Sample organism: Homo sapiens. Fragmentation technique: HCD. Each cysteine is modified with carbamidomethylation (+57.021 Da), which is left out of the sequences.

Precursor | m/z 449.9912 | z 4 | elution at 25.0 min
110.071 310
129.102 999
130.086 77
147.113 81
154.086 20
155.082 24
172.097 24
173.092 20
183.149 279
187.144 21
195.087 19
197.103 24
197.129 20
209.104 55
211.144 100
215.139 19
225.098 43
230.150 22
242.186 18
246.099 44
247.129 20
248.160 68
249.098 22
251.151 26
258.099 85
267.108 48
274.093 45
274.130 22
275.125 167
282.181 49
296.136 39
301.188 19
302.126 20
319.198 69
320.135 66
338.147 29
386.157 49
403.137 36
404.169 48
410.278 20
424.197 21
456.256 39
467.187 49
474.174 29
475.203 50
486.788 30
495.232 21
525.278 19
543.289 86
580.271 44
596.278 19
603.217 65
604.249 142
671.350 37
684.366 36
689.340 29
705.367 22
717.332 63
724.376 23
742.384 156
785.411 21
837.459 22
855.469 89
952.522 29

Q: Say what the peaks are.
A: 110.071 immonium H, 129.102 y1-H2O, 130.086 y1-NH3, 147.113 y1, 230.150 y2-H2O, 247.129 a2, 248.160 y2, 275.125 b2, 282.181 internal PLA, 296.136 internal SHA, 301.188 y3-H2O, 319.198 y3, 320.135 internal HEA-H2O, 338.147 internal HEA, 386.157 b3-H2O, 404.169 b3, 410.278 internal KPLA, 424.197 internal AQSH, 456.256 y4, 467.187 internal HEAE, 475.203 b4, 525.278 y5-H2O, 543.289 y5, 604.249 b5, 671.350 y6, 689.340 a6, 717.332 b6, 724.376 y7-H2O, 742.384 y7, 837.459 y8-H2O, 855.469 y8, 952.522 y9

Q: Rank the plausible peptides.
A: HHEAEIKPLAQSHATK
P(correct): 99%

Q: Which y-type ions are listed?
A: y1, y2, y3, y4, y5, y6, y7, y8 and y9.

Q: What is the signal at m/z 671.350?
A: m/z 671.350 = y6; the last 6 residues (QSHATK), charge 1+.